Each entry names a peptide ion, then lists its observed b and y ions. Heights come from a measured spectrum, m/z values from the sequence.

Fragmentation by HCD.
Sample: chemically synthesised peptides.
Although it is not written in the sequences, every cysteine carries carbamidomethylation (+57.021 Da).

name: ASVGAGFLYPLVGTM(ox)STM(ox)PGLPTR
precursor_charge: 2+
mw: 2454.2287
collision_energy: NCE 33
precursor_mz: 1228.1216
     Ion m/z     Relative        label
     175.119           43           y1
     373.219           82           y3
     443.225           35           b6
     640.378           98           y6
    1589.803          100          y15
END

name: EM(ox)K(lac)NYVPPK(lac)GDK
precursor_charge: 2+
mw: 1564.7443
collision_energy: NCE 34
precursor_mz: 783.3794
     Ion m/z     Relative        label
     147.113            1           y1
     262.140            1           y2
     277.085            2           b2
     319.161            4           y3
     477.201            1           b3
     519.277            4           y4
     591.244            1           b4
     616.330           14           y5
     713.383          100           y6
     754.308            2           b5
     812.451           11           y7
     853.376            1           b6
     975.515            4           y8
    1089.557            4           y9
    1289.674            3          y10
END

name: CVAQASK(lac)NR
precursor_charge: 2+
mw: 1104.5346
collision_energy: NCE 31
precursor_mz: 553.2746
     Ion m/z     Relative        label
     175.119           46           y1
     288.659            1         y4++
     289.162            5           y2
     489.278            9           y3
     576.310           38           y4
     617.271            4           b6
     647.347           29           y5
     775.406           21           y6
     817.387            2           b7
     846.443          100           y7
     945.511            4           y8
END

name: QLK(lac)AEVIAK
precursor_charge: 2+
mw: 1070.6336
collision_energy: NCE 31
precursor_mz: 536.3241
     Ion m/z     Relative        label
     147.113          100           y1
     218.150           70           y2
     242.150           16           b2
     257.155            5         b4++
     321.676            3         b5++
     331.234           30           y3
     415.753           29         y7++
     430.302           22           y4
     442.266           15           b3
     463.271            3         b8++
     472.295           12         y8++
     513.303            4           b4
     559.345           35           y5
     630.382           90           y6
     642.346            7           b5
     741.414           14           b6
     830.498           33           y7
     943.582           13           y8
END

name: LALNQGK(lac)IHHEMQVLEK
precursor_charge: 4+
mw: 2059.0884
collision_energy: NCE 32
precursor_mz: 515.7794
     Ion m/z     Relative        label
     147.113           74           y1
     185.128          100           b2
     244.658            6         y4++
     276.155           40           y2
     298.213            5           b3
     374.207            6         y6++
     384.194           24        y9+++
     389.239           29           y3
     412.255           22           b4
     507.258           50         y8++
     575.787           17         y9++
     588.302           31       y14+++
     597.336            7           b6
     616.366           27           y5
     625.996            8       y15+++
     632.329           19        y10++
     649.675           15       y16+++
     657.352           13        b11++
     722.872            4        b12++
     732.387            8        y11++
     747.407           11           y6
     760.898           99        y12++
     786.901            3        b13++
     824.927           48        y13++
     836.435            5        b14++
     876.450            5           y7
     881.949           58        y14++
     892.977            4        b15++
     938.491            9        y15++
    1013.508            7           y8
    1263.651            1          y10
END

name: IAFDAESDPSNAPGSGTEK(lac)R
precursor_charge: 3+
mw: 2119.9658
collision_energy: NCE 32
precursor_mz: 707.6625
     Ion m/z     Relative        label
     175.119           12           y1
     185.128           24           b2
     332.197            4           b3
     375.235           12           y2
     403.704            1         y7++
     447.224            7           b4
     452.230           72         y8++
     487.749           11         y9++
     504.278            1           y3
     518.261            3           b5
     588.286            2        y11++
     605.325            5           y4
     636.813            4        y12++
     647.304            5           b6
     662.347           13           y5
     694.326            1        y13++
     734.336            2           b7
     749.379           17           y6
     806.400           27           y7
     849.362           12           b8
     903.453          100           y8
     946.415            1           b9
     974.490           10           y9
    1033.447            2          b10
    1088.533            2          y10
    1147.490            1          b11
    1175.565            2          y11
    1218.527            7          b12
    1272.618            3          y12
END

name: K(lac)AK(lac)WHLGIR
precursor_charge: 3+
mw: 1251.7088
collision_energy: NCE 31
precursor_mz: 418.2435
     Ion m/z     Relative        label
     144.605            1         y2++
     175.119           95           y1
     229.658            3         y4++
     272.160           43           b2
     288.203            9           y2
     298.187           28         y5++
     329.682            1         b4++
     345.224           66           y3
     391.227           32         y6++
     398.211           14         b5++
     458.309           66           y4
     472.277           20           b3
     483.264            2         b7++
     491.285           77         y7++
     526.804          100         y8++
     595.367           38           y5
     658.356            2           b4
     781.447           30           y6
     795.415            5           b5
     981.563            1           y7
END